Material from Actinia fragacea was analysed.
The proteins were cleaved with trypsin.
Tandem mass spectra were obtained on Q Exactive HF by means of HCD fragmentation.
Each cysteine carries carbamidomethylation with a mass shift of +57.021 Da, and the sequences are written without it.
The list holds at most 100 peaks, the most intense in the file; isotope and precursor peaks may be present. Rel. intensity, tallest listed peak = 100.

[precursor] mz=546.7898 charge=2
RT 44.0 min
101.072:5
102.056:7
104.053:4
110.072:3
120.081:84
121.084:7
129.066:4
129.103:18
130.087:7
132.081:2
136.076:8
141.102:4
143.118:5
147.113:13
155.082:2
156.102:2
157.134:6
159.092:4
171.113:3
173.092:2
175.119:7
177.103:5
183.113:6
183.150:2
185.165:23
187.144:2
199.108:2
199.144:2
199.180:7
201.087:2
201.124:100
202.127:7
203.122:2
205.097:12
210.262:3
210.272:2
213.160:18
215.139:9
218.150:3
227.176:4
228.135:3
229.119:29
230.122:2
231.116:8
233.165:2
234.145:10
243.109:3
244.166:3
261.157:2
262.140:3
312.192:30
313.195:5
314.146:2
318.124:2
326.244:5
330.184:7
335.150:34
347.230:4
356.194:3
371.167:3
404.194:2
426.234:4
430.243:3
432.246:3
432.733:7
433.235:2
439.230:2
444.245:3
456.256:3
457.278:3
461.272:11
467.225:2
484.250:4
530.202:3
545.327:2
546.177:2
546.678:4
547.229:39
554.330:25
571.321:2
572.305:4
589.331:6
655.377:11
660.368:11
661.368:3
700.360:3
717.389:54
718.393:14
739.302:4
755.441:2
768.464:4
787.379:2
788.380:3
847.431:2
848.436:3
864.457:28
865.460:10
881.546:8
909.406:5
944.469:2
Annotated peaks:
y1	147.113
y2	234.145
y3	347.230
y4	461.272
y5	589.331
y6	660.368
y7	717.389
y8	864.457
y8++	432.733
b2	229.119
y1-H2O	129.103
y1-NH3	130.087
y4-NH3	444.245
y5-H2O	571.321
y5-NH3	572.305
y7-NH3	700.360
y8-NH3	847.431
a2	201.124
internal GA	129.066
internal FG-CO	177.103
internal FG	205.097
internal NL	228.135
internal QN	243.109
internal AQN	314.146
internal QNL	356.194
internal GAQN	371.167
internal FGAQ	404.194
immonium Q	101.072
immonium F	120.081
immonium F iso1	121.084
a2 iso1	202.127
b2 iso1	230.122
y8++ iso1	433.235
y6 iso1	661.368
y7 iso1	718.393
y8-NH3 iso1	848.436
y8 iso1	865.460
Peptide matches:
1. DLFGAQNLSK - 0.99
Molecular formula: C48H77N13O16
Monoisotopic mass: 1091.5611 Da
Precursor mass error: +3.6 ppm
Intensity explained: 55%
Bond coverage: 8 of 9
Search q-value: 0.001
Neutral mass: 1091.565 Da
Order not shown by the fragments: D1-L2